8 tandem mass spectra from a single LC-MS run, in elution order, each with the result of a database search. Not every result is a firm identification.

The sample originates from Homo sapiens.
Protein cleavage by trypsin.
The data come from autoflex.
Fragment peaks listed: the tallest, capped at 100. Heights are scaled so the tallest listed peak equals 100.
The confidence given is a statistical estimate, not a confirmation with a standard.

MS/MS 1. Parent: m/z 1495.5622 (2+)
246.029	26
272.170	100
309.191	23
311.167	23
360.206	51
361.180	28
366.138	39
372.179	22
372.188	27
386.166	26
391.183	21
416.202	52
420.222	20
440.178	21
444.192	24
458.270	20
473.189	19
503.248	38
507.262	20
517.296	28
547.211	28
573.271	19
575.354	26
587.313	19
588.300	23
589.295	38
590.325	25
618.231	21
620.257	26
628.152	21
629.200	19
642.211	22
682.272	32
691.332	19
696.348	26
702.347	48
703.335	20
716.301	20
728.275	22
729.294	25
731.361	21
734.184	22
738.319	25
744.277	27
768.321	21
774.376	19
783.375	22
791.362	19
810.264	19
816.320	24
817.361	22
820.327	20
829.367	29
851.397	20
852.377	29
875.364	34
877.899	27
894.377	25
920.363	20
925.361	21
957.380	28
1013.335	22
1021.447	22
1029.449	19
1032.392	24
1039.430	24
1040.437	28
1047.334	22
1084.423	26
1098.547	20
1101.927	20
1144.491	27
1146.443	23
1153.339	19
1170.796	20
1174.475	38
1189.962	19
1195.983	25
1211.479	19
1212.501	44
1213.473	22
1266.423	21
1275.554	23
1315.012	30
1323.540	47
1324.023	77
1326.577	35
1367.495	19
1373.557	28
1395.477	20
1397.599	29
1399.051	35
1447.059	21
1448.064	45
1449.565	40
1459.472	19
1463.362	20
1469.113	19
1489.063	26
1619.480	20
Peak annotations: none
Ranking: none found

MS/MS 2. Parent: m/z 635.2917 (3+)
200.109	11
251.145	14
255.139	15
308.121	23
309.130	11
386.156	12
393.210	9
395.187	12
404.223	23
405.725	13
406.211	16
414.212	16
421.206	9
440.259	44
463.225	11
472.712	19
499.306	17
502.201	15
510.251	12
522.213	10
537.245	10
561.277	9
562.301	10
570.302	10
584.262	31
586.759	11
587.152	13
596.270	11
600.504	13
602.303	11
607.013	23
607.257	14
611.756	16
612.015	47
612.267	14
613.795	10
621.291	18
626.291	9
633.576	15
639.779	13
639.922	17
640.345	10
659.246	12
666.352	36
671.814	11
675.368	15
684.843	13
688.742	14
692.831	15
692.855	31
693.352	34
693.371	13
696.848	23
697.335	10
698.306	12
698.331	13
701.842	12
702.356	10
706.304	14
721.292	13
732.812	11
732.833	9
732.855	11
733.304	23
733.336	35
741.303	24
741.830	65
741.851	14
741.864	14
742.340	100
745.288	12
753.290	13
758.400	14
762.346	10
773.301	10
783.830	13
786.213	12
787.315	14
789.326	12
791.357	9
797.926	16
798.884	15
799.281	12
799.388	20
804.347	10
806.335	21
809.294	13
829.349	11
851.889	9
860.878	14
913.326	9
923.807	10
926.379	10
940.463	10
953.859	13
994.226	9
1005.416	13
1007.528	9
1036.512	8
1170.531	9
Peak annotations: [(440.26, "y4"), (666.35, "y6 +PE"), (621.29, "y11^2"), (741.83, "y14^2 +PSG"), (308.12, "b3 +SGY"), (421.21, "b4 +I"), (799.39, "b8"), (255.14, "y2-NH3"), (829.35, "y7-H2O"), (612.27, "y11-H2O^2"), (692.86, "y14-H3PO4^2"), (732.83, "y14-H2O^2"), (733.34, "y14-NH3^2"), (393.21, "a4"), (602.30, "precursor-H3PO4^3"), (693.35, "y14-H3PO4^2 isotope")]
Ranking:
* SGYIPSGHSLGT(ph)PEPAPR as its M+1 isotope 0.40
* SGYIPSGHS(ph)LGTPEPAPR as its M+1 isotope 0.15
The fragments leave the site open.

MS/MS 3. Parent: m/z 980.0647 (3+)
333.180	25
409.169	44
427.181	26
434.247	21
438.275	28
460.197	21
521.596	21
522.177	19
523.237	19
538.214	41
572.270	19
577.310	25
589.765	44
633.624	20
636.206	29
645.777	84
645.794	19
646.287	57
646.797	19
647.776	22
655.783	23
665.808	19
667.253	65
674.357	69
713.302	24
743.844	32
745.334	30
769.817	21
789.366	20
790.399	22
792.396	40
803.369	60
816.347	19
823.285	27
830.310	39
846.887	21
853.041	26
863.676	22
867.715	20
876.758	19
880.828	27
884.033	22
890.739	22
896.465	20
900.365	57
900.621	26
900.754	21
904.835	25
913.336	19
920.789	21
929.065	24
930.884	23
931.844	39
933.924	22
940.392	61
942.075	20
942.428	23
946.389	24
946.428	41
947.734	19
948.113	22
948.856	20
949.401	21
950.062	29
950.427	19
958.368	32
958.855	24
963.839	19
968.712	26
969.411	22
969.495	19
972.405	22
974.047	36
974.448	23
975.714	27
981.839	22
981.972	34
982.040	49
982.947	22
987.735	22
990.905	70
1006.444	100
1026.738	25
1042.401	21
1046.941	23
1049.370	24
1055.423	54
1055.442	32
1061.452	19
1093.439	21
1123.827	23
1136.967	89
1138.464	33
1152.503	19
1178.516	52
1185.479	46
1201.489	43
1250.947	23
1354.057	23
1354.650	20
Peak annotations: [(577.31, "y6"), (674.36, "y7 +P"), (949.40, "y9 +C(cam)D"), (1006.44, "y10 +G"), (1178.52, "y12 +TA"), (589.77, "y12^2"), (745.33, "y15^2 +PDV"), (636.21, "b6"), (538.21, "b6-H3PO4"), (974.05, "precursor-H2O^3")]
Ranking:
* AGEPNS(ph)PDAEEANSPDVTAGC(cam)DPAGVHPP 0.85
Calculated mass: 2937.1760 Da | Protein: RNA cytosine C(5)-methyltransferase NSUN2 (NSUN2, Q08J23)

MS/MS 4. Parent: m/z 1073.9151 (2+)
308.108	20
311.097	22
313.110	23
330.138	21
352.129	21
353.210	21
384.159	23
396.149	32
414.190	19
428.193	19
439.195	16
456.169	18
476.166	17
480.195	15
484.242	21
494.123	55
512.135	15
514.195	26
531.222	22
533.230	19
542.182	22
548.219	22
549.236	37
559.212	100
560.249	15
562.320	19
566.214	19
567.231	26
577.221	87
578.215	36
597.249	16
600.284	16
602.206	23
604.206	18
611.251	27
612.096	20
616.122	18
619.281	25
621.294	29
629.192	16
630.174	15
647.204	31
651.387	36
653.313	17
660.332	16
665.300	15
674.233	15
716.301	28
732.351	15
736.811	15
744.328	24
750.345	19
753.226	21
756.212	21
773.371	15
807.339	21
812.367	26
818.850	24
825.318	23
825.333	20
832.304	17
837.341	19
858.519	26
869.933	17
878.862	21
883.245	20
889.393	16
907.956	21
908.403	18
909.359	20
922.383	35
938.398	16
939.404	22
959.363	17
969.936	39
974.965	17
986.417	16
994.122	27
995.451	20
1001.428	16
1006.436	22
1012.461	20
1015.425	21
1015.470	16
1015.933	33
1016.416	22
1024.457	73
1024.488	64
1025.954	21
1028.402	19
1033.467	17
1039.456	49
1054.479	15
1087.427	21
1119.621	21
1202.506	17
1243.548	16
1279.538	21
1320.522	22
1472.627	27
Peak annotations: [(566.21, "y5"), (825.32, "y7 +C(cam)V"), (938.40, "y8 +L"), (1039.46, "y9 +T"), (1202.51, "y10 +Y"), (512.14, "b4"), (494.12, "b4-H2O"), (577.22, "b5-H3PO4"), (939.40, "y8 isotope")]
Ranking:
* ES(ph)TNYPGDYTLC(cam)VSC(cam)DGK as its M+1 isotope 0.80
* EST(ph)NYPGDYTLC(cam)VSC(cam)DGK as its M+1 isotope 0.10
The fragments leave the site open.
Protein: Tyrosine-protein kinase CSK (CSK, P41240)

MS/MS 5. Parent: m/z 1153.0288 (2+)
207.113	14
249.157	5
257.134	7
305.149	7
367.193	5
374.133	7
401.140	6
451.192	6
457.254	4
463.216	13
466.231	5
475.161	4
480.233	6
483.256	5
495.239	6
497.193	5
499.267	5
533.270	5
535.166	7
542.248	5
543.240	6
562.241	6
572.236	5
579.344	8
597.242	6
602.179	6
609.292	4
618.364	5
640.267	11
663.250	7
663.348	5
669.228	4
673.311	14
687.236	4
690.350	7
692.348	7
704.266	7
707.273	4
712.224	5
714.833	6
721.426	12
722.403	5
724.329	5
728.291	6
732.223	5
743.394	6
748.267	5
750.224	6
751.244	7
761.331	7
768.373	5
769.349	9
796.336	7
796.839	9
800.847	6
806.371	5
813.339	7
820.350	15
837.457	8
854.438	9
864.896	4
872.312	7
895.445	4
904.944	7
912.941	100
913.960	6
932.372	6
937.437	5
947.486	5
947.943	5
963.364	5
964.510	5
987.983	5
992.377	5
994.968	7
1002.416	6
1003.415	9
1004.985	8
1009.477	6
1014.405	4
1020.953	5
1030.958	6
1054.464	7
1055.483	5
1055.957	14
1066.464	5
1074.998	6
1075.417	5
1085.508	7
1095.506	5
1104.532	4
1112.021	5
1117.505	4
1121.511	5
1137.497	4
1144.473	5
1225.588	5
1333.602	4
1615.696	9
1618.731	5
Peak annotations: [(367.19, "y3 +GYK"), (579.34, "y5 +IV"), (721.43, "y7 +AA"), (964.51, "y9 +QD"), (1225.59, "y11 +TC(cam)"), (1615.70, "y15"), (864.90, "y16^2 +L"), (1117.51, "y20^2"), (463.22, "b4"), (690.35, "b6 +NL"), (947.49, "y9-NH3"), (1085.51, "y20-CH4SO^2"), (673.31, "b6-NH3"), (820.35, "b7-NH3"), (207.11, "a2")]
Ranking:
* AYIDNLM(ox)ADGTC(cam)QDAAIVGYK 0.90
Calculated mass: 2304.0402 Da | Protein: Profilin-1 (PFN1, P07737)

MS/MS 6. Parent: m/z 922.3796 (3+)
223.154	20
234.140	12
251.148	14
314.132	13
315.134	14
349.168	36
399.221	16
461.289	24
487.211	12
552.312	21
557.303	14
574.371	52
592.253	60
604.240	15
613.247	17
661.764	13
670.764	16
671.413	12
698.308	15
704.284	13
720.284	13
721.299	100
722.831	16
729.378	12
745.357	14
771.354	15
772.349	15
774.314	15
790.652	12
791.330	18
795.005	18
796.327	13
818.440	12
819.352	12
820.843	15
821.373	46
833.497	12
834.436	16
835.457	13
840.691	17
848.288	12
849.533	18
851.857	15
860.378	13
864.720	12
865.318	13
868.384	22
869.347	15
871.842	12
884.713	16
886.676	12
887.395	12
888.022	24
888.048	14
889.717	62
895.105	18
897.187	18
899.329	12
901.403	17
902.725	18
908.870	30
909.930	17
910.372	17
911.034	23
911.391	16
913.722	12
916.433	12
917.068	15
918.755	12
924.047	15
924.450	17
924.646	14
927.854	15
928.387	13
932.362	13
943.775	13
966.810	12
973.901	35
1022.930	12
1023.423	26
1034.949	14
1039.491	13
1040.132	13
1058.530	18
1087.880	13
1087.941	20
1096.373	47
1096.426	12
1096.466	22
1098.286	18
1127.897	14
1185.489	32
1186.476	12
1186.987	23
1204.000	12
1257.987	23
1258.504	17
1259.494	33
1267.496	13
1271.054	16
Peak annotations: [(349.17, "y3 +DSK"), (592.25, "y5 +DQ"), (721.30, "y6 +E"), (1096.47, "y9 +M(ox)EV"), (613.25, "y10^2 +E"), (670.76, "y11^2 +D"), (1096.37, "y18^2"), (1257.99, "y21^2 +PLL"), (251.15, "b2 +HL"), (461.29, "b4 +PL"), (574.37, "b5 +L"), (671.41, "b6 +P"), (908.87, "b15^2"), (1022.93, "b17^2 +EV"), (704.28, "y6-NH3"), (604.24, "y10-H2O^2"), (661.76, "y11-H2O^2"), (1087.88, "y18-NH3^2"), (223.15, "a2"), (889.72, "precursor-H3PO4^3"), (1023.42, "b17^2 isotope")]
Ranking:
* HLPLLPAES(ph)EEEDEM(ox)EVEDQDSK 0.99
Calculated mass: 2764.1310 Da | Protein: Protein cereblon (CRBN, Q96SW2)

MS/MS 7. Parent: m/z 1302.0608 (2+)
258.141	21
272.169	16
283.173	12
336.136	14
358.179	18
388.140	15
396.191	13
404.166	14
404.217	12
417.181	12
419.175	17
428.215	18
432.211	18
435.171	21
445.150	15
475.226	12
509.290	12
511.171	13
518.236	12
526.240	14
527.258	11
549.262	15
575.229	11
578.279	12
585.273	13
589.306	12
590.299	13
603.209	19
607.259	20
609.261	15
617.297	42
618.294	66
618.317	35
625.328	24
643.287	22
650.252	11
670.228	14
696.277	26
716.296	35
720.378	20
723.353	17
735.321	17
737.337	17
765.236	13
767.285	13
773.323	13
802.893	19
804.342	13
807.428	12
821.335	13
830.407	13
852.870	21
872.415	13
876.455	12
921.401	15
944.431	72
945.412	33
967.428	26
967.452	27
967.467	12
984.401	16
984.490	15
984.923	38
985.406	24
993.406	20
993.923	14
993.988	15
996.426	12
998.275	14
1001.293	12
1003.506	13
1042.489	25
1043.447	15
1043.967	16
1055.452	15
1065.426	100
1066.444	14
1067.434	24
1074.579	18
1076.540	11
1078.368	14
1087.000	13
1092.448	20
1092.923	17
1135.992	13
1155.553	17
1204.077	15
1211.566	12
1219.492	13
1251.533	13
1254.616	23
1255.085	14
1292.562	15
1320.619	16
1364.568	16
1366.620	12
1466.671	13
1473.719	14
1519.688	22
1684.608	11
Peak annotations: [(272.17, "y2 +PR"), (607.26, "y5 +PAS(ph)"), (767.29, "y6 +C(cam)"), (1065.43, "y9 +PNS"), (1251.53, "y11 +SV"), (518.24, "b5"), (617.30, "b6 +V"), (509.29, "y5-H3PO4"), (967.45, "y9-H3PO4"), (984.40, "y18-NH3^2"), (1219.49, "b12-H2O"), (1292.56, "precursor-NH3^2"), (618.29, "b6 isotope")]
Ranking:
* SM(ox)VSPVPS(ph)PTGTISVPNSC(cam)PAS(ph)PR as its M+2 isotope 0.30
* SM(ox)VSPVPSPTGT(ph)ISVPNSC(cam)PAS(ph)PR as its M+2 isotope 0.10
* SM(ox)VSPVPSPTGTIS(ph)VPNSC(cam)PAS(ph)PR as its M+2 isotope 0.10
The fragments leave the site open.

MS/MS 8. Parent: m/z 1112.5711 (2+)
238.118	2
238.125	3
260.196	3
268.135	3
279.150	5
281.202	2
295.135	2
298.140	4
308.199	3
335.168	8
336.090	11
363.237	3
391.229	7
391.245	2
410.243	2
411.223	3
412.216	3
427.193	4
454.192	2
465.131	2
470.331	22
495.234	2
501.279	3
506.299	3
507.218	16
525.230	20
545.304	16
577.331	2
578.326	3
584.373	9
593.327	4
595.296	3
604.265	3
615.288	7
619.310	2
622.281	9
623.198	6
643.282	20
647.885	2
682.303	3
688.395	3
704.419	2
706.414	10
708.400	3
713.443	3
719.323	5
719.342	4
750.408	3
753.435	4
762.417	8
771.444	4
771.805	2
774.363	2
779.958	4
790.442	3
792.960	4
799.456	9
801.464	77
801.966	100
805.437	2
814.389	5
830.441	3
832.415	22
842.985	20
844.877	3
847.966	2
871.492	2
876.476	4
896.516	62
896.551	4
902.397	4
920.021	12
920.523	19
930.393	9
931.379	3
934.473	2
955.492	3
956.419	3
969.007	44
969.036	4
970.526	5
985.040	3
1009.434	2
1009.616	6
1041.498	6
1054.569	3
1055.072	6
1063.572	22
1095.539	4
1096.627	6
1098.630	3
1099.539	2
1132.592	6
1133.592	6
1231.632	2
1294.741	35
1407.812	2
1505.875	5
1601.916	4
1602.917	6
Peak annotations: [(260.20, "y2 +LK"), (470.33, "y4 +PI"), (584.37, "y5 +N"), (799.46, "y7 +SQ"), (896.52, "y8 +P"), (1096.63, "y10 +SL"), (1294.74, "y12 +PT"), (1407.81, "y13 +L"), (704.42, "y13^2"), (1601.92, "y15 +PP"), (801.46, "y15^2"), (969.01, "y18^2 +PGT(ph)"), (623.20, "b6"), (930.39, "b9 +PPL"), (792.96, "y15-NH3^2"), (842.99, "y16-H3PO4^2"), (871.49, "y17-H3PO4^2"), (920.02, "y18-H3PO4^2"), (525.23, "b6-H3PO4"), (622.28, "b7-H3PO4"), (719.34, "b8-H3PO4"), (832.42, "b9-H3PO4"), (1009.43, "b10-H2O"), (902.40, "a9"), (1063.57, "precursor-H3PO4^2"), (427.19, "internal-PSQN"), (593.33, "internal-PPLPTS"), (643.28, "internal-PGT(ph)PPL"), (801.97, "y15^2 isotope"), (920.52, "y18-H3PO4^2 isotope"), (1602.92, "y15 isotope")]
Ranking:
* ASEPGT(ph)PPLPTSLPSQNPILK 0.99
Calculated mass: 2223.1188 Da | Protein: Serrate RNA effector molecule homolog (SRRT, Q9BXP5)